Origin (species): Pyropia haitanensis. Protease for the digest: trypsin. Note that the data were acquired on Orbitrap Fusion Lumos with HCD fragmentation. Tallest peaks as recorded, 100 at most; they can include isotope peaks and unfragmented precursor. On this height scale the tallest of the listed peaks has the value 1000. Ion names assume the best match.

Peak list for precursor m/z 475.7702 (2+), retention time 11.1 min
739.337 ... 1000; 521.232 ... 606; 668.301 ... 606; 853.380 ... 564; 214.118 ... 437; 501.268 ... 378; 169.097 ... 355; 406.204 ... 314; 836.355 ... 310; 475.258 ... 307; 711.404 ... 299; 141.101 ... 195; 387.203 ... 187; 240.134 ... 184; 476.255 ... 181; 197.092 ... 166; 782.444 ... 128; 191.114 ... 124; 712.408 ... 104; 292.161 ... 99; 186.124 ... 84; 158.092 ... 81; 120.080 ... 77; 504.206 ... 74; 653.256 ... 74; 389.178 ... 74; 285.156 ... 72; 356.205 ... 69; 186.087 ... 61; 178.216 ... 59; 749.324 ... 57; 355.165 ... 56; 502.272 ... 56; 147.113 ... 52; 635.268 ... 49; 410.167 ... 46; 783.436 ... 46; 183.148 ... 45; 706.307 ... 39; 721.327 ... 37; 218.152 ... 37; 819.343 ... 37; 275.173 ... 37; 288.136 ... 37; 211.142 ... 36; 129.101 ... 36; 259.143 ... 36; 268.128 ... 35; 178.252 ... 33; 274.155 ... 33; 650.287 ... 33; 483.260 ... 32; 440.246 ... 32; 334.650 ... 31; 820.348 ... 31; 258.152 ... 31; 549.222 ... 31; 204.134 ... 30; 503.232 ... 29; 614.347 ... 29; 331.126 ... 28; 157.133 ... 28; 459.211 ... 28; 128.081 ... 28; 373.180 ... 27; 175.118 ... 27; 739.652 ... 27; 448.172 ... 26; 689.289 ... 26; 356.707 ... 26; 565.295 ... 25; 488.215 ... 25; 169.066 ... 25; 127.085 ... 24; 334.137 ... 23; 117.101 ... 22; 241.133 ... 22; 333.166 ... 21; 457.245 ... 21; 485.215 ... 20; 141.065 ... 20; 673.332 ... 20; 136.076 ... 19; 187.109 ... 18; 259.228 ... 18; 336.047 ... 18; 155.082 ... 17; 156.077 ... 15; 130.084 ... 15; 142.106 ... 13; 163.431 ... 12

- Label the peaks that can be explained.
  * 129.101 = y1-H2O
* 130.084 = y1-NH3
* 141.101 = a2
* 142.106 = a2 isotope
* 147.113 = y1
* 169.097 = b2
* 240.134 = b3
* 275.173 = y2
* 356.205 = y6^2+
* 356.707 = y6^2+ isotope
* 440.246 = y8^2+
* 483.260 = y4-H2O
* 501.268 = y4
* 502.272 = y4 isotope
* 565.295 = PLPEQ internal
* 614.347 = y5
* 711.404 = y6
* 712.408 = y6 isotope
* 782.444 = y7

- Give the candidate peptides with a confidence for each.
  APAPLPEQK (firm)

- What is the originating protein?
  Uncharacterized protein (I4F81_011701, A0ACC3CG89, Pyropia yezoensis), residues 194 to 202; number of other genes with the same peptide: 1.

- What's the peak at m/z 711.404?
  The ion at m/z 711.404 is y6, corresponding to the last 6 residues (PLPEQK), charge 1+.